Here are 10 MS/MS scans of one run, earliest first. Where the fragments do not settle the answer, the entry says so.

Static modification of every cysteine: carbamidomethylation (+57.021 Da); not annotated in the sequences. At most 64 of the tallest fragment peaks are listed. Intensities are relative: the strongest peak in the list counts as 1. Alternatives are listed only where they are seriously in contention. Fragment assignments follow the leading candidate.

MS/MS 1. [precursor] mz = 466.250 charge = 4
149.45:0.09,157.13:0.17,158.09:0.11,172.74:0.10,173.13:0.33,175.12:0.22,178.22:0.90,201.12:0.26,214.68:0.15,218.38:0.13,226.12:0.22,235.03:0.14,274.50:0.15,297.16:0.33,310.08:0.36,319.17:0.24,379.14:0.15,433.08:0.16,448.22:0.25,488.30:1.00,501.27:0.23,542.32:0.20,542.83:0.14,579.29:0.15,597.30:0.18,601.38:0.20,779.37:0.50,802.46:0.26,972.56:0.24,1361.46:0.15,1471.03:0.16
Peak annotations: 175.12 -> y1 +R; 319.17 -> y3 +SG; 448.22 -> y4 +E; 779.37 -> y7 +PSF; 597.30 -> y10 2+ +ATK(+114.04); 542.32 -> b9 2+; 158.09 -> y1-NH3; 157.13 -> a2
Candidate peptides:
  AIKVEQATK(+114.04)PSFESGR [medium, 70%]
  AIK(+114.04)VEQATKPSFESGR [very low, 20%]
The site of the modification is ambiguous.
Protein: RNA-binding motif protein, X chromosome (RBMX, P38159); Taxon: Homo sapiens

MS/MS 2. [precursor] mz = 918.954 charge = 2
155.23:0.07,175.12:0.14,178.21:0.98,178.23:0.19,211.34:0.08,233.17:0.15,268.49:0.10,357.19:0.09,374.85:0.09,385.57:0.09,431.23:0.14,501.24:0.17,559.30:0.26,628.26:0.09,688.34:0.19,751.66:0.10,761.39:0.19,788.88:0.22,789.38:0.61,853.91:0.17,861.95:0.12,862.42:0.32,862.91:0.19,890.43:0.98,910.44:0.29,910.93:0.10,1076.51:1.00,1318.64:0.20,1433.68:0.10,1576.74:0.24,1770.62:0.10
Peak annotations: 175.12 -> y1 +R; 431.23 -> y3 +QQ; 559.30 -> y4 +Q; 688.34 -> y5 +E; 789.38 -> y6 +T; 890.43 -> y7 +T; 1076.51 -> y8 +W; 1318.64 -> y9 +K(+114.04); 1576.74 -> y12 +GSN; 788.88 -> y12 2+; 862.42 -> y13 2+ +F; 761.39 -> b6; 853.91 -> y13-NH3 2+; 501.24 -> b5-H2O; 233.17 -> a2; 910.44 -> p-NH3 2+
Candidate peptides:
  IFGSNK(+114.04)WTTEQQQR [high, 99%]
PTMs: a diglycine remnant of ubiquitin on K6; Elemental formula: C79H121N25O26; Calculated monoisotopic mass: 1835.8915 Da; Protein: ADP-ribosylation factor-like protein 6-interacting protein 1 (ARL6IP1, Q15041); Taxon: Homo sapiens; Stretches of unproven order: G3-N5

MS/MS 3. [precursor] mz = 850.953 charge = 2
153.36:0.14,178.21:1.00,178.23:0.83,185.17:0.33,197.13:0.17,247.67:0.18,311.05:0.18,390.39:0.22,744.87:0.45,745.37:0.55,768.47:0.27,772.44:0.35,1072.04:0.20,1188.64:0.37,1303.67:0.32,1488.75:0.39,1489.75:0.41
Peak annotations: 772.44 -> y5; 1188.64 -> y9; 1303.67 -> y10 +D; 1488.75 -> y12 +GQ; 744.87 -> y12 2+; 185.17 -> a2; 745.37 -> y12 2+ 13C; 1489.75 -> y12 13C
Candidate peptides:
  VIGQDSSEIHFK(+114.04)VK [medium, 65%]
  VIGQDSSEIHFKVK(+114.04) [very low, 25%]
The site of the modification is ambiguous.

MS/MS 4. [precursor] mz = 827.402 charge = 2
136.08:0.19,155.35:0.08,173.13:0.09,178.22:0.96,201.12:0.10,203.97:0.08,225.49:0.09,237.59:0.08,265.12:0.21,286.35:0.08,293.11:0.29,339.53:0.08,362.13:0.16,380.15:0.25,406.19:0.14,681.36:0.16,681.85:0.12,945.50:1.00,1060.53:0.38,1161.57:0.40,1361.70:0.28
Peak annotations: 406.19 -> y4; 945.50 -> y8; 1060.53 -> y9 +D; 1161.57 -> y10 +T; 1361.70 -> y12 +SL; 681.36 -> y12 2+; 293.11 -> b2 +YE; 380.15 -> b3 +S; 362.13 -> b3-H2O; 265.12 -> a2; 173.13 -> int SL-CO; 201.12 -> int SL; 136.08 -> immonium Y
Candidate peptides:
  YESLTDPSK(+114.04)LDSGK [fairly high, 90%]
PTMs: a diglycine remnant of ubiquitin on K9; Elemental formula: C70H112N18O28; Calculated monoisotopic mass: 1652.7893 Da; Stretches of unproven order: Y1-E2, P7-L10, D11-K14

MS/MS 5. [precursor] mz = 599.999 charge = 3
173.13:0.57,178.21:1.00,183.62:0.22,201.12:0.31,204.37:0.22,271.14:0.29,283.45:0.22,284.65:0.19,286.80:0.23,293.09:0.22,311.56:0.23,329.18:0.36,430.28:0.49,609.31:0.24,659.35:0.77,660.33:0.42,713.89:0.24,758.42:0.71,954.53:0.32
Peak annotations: 430.28 -> y4; 659.35 -> y6 +ND; 758.42 -> y7 +V; 954.53 -> y9 +PV; 201.12 -> b2 +SL; 329.18 -> b3 +Q; 173.13 -> a2
Candidate peptides:
  SLQVK(+114.04)SSPVVNDGVVR [fairly high, 90%]
PTMs: a diglycine remnant of ubiquitin on K5; Elemental formula: C76H132N24O26; Calculated monoisotopic mass: 1796.9745 Da; Protein: G-rich sequence factor 1 (GRSF1, Q12849); Taxon: Homo sapiens; Stretches of unproven order: S1-L2, V4-S7, P8-V9, N11-D12, G13-R16

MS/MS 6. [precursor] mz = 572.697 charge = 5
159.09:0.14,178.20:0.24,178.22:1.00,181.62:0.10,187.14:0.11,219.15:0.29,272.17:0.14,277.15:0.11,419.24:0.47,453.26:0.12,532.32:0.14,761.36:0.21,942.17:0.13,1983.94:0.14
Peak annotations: 272.17 -> y2 +PR; 419.24 -> y3 +F; 532.32 -> y4 +L; 219.15 -> a2; 159.09 -> immonium W
Candidate peptides:
  FVQLEGAHPLEK(+114.04)SKWEGNYLFPR [very low, 35%]
  FVQLEGAHPLEKSK(+114.04)WEGNYLFPR [very low, 25%]
The site of the modification is ambiguous.

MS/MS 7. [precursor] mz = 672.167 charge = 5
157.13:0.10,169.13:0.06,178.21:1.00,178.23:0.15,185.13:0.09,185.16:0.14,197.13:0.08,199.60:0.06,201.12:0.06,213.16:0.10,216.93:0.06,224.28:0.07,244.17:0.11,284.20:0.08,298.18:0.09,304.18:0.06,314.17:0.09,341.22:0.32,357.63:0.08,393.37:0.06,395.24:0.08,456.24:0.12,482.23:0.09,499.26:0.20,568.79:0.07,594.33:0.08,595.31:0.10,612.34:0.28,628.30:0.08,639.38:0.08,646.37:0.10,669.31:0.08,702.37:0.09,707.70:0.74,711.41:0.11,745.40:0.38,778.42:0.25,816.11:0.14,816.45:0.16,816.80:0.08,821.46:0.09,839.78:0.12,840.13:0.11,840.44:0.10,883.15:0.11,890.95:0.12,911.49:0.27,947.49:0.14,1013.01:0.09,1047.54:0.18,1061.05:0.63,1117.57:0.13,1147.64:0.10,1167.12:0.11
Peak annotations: 244.17 -> y2 +PK; 341.22 -> y3 +P; 639.38 -> y6 +GIQ; 821.46 -> y13 2+; 1061.05 -> y17 2+; 707.70 -> y17 3+; 1117.57 -> y18 2+ +L; 745.40 -> y18 3+; 1167.12 -> y19 2+ +V; 778.42 -> y19 3+; 816.11 -> y20 3+ +I; 839.78 -> y21 3+ +A; 499.26 -> b4; 612.34 -> b5 +L; 711.41 -> b6 +V; 840.44 -> b7 +E; 911.49 -> b8 +A; 482.23 -> b4-NH3; 594.33 -> b5-H2O; 595.31 -> b5-NH3; 157.13 -> int AI-CO; 185.13 -> int AI; 185.16 -> int LV-CO; 213.16 -> int LV; 284.20 -> int AIV; 314.17 -> int EAI
Candidate peptides:
  QIQELVEAIVLPMNHK(+114.04)EKFENLGIQPPK [low, 55%]
  QIQELVEAIVLPMNHKEK(+114.04)FENLGIQPPK [very low, 35%]
The site of the modification is ambiguous.
Protein: 26S proteasome regulatory subunit 6A (PSMC3, P17980); Taxon: Homo sapiens

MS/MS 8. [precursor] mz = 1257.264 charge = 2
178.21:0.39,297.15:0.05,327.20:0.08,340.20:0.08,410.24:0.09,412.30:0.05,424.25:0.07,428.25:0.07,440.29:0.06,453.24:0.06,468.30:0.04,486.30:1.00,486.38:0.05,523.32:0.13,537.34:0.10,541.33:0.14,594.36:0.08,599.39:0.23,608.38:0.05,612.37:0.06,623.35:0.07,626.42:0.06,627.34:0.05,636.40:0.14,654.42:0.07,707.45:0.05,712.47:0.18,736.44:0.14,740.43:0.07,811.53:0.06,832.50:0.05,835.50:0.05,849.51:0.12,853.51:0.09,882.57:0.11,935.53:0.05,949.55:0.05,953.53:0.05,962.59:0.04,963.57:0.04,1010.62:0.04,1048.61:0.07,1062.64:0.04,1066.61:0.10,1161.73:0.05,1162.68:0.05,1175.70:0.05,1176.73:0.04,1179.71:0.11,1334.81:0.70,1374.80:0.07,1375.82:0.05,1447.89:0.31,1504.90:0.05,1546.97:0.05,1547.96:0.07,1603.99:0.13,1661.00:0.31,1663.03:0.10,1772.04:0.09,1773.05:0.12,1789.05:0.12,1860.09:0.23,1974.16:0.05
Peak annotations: 486.30 -> y3 +PK(+114.04)K; 599.39 -> y4 +L; 712.47 -> y5 +L; 811.53 -> y6 +V; 882.57 -> y7 +A; 1010.62 -> y8 +Q; 1334.81 -> y11 +PNI; 1447.89 -> y12 +L; 1546.97 -> y13 +V; 1603.99 -> y14 +G; 1661.00 -> y15 +G; 1789.05 -> y16 +Q; 1860.09 -> y17 +A; 440.29 -> b5; 541.33 -> b6 +T; 654.42 -> b7 +I; 853.51 -> b9 +AQ; 1066.61 -> b12 +GGV; 1179.71 -> b13 +L; 1772.04 -> y16-NH3; 523.32 -> b6-H2O; 636.40 -> b7-H2O; 707.45 -> b8-H2O; 835.50 -> b9-H2O; 949.55 -> b11-H2O; 1048.61 -> b12-H2O; 1162.68 -> b13-NH3; 1175.70 -> b23-NH3 2+; 626.42 -> a7; 327.20 -> int LGGV; 340.20 -> int PK(+114.04); 424.25 -> int VLPN; 453.24 -> int PNIQ; 623.35 -> int PNIQAV; 1547.96 -> y13 13C; 1773.05 -> y16-NH3 13C
Candidate peptides:
  LLGGVTIAQGGVLPNIQAVLLPK(+114.04)K [high, 99%]
PTMs: a diglycine remnant of ubiquitin on K23; Elemental formula: C115H201N31O31; Calculated monoisotopic mass: 2512.5105 Da; Stretches of unproven order: L1-V5, P14-I16, P22-K24

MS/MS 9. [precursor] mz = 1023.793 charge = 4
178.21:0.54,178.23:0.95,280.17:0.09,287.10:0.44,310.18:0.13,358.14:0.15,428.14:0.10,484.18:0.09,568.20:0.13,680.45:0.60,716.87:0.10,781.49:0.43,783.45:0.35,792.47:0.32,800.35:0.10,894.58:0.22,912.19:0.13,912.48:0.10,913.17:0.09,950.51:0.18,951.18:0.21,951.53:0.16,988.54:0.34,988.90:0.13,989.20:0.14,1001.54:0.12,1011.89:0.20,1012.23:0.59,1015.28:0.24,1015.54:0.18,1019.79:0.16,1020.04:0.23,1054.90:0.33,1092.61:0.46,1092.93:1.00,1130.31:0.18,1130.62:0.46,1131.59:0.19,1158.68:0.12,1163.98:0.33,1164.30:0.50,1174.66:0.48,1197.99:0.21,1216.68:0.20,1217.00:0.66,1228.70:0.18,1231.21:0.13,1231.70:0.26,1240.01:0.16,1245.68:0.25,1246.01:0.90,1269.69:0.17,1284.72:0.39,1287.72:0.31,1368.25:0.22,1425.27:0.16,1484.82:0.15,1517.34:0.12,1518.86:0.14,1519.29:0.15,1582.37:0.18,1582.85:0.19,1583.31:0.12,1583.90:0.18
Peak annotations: 310.18 -> y2 +YK; 1583.90 -> y12; 792.47 -> y12 2+; 1174.66 -> y19 2+; 783.45 -> y19 3+; 1231.21 -> y20 2+ +L; 1287.72 -> y21 2+ +I; 912.19 -> y22 3+ +C; 1425.27 -> y23 2+ +D; 950.51 -> y23 3+; 1517.34 -> y25 2+ +AL; 1011.89 -> y25 3+; 1054.90 -> y26 3+ +E; 1092.61 -> y27 3+ +L; 1130.31 -> y28 3+ +L; 1163.98 -> y29 3+ +T; 1216.68 -> y31 3+ +GT; 1245.68 -> y32 3+ +S; 287.10 -> b3 +DGN; 358.14 -> b4 +A; 428.14 -> b5-NH3; 484.18 -> b6-H2O; 800.35 -> b9-NH3; 1012.23 -> y25 3+ 13C; 1092.93 -> y27 3+ 13C; 1246.01 -> y32 3+ 13C
Candidate peptides:
  DGNASGTTLLEALDCILPPTRPTDK(+114.04)PLRLPLQDVYK [medium, 70%]
  DGNASGTTLLEALDCILPPTRPTDKPLRLPLQDVYK(+114.04) [very low, 15%]
The site of the modification is ambiguous.

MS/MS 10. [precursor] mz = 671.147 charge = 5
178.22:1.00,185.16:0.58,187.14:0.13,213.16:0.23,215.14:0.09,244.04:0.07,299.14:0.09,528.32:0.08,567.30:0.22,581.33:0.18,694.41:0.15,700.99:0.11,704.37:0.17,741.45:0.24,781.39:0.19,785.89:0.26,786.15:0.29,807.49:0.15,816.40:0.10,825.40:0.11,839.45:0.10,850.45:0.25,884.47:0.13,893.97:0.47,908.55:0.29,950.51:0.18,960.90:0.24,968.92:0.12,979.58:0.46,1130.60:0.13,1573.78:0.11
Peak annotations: 581.33 -> y5; 694.41 -> y6 +I; 807.49 -> y7 +L; 908.55 -> y8 +T; 979.58 -> y9 +A; 213.16 -> b2 +IV; 185.16 -> a2
Candidate peptides:
  IVYYYHDADGHFHLIDGDKIATLISSFLK [low, 60%]

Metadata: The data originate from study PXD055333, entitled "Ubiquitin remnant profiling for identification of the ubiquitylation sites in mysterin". Species sampled: Homo sapiens. Experimental condition: strain: HEK293T; material: cells; genotype: mysterin RING finger and RZ finger mutant (H4014N/H4509A) overexpression; extract: K-ε-GG ubiquitin remnant peptide enrichment. Proteolysis: trypsin. The measurements used Orbitrap Fusion Lumos as the mass spectrometer and HCD for fragmentation.